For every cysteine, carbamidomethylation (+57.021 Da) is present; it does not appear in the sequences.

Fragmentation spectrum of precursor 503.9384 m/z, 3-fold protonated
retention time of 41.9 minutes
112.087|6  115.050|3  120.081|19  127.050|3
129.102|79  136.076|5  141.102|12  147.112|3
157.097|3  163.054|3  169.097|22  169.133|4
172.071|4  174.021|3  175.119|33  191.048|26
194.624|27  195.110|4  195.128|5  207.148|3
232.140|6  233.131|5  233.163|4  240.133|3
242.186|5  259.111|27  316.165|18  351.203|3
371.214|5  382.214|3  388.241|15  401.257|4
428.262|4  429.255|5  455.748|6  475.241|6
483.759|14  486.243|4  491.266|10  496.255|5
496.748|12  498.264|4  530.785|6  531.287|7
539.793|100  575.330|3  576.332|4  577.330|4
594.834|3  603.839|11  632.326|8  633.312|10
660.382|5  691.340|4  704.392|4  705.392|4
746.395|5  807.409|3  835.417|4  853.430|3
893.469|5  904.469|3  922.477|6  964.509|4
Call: (+43.01)-M(+15.99)LKPAFIFDGRR (confidence 0.99)
Elemental formula: C68H108N20O17S
Theoretical neutral mass: 1508.7922 Da
Error: +0.8 ppm
Share of listed intensity explained: 61%
From protein: UDP-glucose 6-dehydrogenase (UGDH, O60701)
Residues: 432-443
Protein's organism: Homo sapiens
Measured neutral mass: 1508.793 Da
Residues whose order the peaks leave open: I7-D9, G10-R11
Fragment assignments: 539.793: y9++, 175.119: y1+, 194.624: y3++, 191.048: b1+, 169.097: internal-PA, 120.081: immonium F, 316.165: internal-PAF, 388.241: y3+, 141.102: internal-PA-CO, 603.839: y10++, 491.266: y8++, 633.312: y5-NH3+, 632.326: y5-H2O+, 531.287: y9-H2O++ iso1, 455.748: y7++, 530.785: y9-H2O++, 112.087: immonium R-NH3, 371.214: y3-NH3+, 746.395: y6-NH3+, 893.469: y7-NH3+, 660.382: y11++, 195.128: y3++ iso1, 242.186: internal-LK, 691.340: internal-PAFIFD, 498.264: precursor-NH3+++, 486.243: y4-NH3+, 382.214: y6++, 163.054: a1+, 240.133: b2-CH4SO+, 594.834: y10-H2O++

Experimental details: Taxon: Homo sapiens. The sample: material: lung tissue; clinical group: lung squamous cell carcinoma tumor; method: label-free LC-MS/MS, Q Exactive, basic reversed-phase fractionation; fraction: bRPLC fraction 08. Protein cleavage by trypsin. Fragmented using HCD.